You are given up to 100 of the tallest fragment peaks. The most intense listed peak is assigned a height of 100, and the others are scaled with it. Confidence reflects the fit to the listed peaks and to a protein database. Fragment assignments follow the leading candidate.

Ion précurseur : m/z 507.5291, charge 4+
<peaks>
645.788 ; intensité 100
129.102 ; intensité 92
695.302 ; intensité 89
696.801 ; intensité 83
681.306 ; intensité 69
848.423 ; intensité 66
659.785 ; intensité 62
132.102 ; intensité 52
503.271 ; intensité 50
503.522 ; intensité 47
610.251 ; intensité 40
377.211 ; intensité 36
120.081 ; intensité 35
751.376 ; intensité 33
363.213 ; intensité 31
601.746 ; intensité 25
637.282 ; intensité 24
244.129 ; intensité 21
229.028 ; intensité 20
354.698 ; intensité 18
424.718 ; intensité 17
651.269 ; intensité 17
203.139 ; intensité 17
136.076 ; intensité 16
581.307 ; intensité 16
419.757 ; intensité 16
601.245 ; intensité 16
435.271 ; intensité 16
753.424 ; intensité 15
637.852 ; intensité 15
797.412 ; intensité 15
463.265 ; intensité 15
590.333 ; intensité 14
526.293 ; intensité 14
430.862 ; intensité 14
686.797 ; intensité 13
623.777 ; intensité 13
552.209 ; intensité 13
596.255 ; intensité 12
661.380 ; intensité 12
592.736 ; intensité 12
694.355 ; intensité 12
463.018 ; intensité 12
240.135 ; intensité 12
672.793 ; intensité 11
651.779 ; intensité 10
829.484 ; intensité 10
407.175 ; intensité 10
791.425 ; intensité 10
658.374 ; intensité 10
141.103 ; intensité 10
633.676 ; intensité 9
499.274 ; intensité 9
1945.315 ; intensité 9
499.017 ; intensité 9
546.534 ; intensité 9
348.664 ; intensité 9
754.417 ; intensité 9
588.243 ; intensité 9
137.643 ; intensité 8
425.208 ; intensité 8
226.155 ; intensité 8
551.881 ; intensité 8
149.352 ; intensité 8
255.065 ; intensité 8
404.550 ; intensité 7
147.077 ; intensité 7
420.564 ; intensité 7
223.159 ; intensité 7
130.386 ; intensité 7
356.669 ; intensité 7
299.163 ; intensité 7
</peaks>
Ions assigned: {"435.271": "y(3) +FLR", "694.355": "y(6) +GSD", "751.376": "y(7) +G", "848.423": "y(8) +P", "424.718": "y(8)(2+)", "581.307": "y(11)(2+) +GQK", "637.852": "y(12)(2+) +L", "633.676": "y(17)(3+)", "753.424": "b(6)", "377.211": "b(6)(2+)", "526.293": "b(9)(2+) +LGQ", "590.333": "b(10)(2+) +K", "658.374": "b(12)-H2O(2+)", "503.271": "precursor-NH3(4+)", "661.380": "internal PHLGQK", "120.081": "imm. F", "136.076": "imm. Y", "503.522": "precursor-NH3(4+) 13C"}
Proposed peptide: KARYPHLGQKPGGSDFLR, 0.90
Formula: C91H143N29O24 | Mass error: +0.6 ppm | Backbone bonds with an ion: 8 of 17 | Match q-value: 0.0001 | Source protein: cAMP-regulated phosphoprotein 19 (ARPP19, P56211) | Location: 33-50 | Observed mass: 2026.087 Da | Residues the ladder does not order: A2-H6, G8-Q9, G13-D15, F16-R18

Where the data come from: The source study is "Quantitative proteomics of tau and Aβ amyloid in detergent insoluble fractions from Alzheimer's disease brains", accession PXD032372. Sample: Homo sapiens. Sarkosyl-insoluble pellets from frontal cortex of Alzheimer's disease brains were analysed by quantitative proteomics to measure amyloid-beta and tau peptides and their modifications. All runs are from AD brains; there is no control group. Conditions of this sample: material: frontal cortex; clinical group: Alzheimer's disease. The digest was prepared with Lys-N. Acquired on Orbitrap Eclipse with HCD.